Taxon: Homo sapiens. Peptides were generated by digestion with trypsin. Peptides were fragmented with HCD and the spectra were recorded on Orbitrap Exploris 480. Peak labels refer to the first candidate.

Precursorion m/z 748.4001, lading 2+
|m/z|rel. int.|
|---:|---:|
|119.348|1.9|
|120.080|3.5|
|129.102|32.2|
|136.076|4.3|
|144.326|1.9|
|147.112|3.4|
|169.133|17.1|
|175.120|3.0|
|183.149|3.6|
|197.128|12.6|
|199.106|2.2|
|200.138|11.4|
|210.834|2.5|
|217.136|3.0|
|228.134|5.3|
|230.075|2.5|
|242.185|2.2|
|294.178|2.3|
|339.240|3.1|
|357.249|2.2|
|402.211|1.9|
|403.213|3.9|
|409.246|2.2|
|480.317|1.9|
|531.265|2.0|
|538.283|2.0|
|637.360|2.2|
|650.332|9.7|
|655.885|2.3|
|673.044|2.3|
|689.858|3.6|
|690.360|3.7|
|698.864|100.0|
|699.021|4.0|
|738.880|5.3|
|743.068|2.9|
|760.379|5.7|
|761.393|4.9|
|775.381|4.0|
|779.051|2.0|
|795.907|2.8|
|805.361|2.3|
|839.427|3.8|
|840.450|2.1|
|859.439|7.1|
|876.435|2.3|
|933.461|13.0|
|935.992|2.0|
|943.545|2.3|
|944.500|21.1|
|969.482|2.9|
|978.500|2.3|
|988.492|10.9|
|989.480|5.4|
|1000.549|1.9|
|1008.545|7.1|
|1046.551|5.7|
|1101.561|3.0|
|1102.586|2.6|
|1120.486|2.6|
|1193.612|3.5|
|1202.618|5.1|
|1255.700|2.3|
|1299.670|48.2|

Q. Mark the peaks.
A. 169.133 (a2) | 175.120 (y1) | 197.128 (b2) | 199.106 (internal PT) | 294.178 (b3) | 403.213 (y3) | 409.246 (internal PPTL) | 531.265 (y4) | 538.283 (internal PPTLE) | 637.360 (b6) | 650.332 (y11 2+) | 689.858 (y12-H2O 2+) | 690.360 (y12-NH3 2+) | 698.864 (y12 2+) | 760.379 (y6) | 859.439 (y7) | 988.492 (y8) | 1101.561 (y9) | 1202.618 (y10) | 1299.670 (y11)

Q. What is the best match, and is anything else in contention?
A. VPPTLEVTQQPMR
Chance of being right: 99%
Could also be: none found

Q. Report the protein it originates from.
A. Signal-regulatory protein gamma (SIRPG, Q9P1W8), residues 250 to 262 (not unique: other genes encoding it, 1).

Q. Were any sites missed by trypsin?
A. Count: 0.

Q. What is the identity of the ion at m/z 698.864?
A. The signal at m/z 698.864 corresponds to y12 2+, namely the last 12 residues (PPTLEVTQQPMR), charge 2+.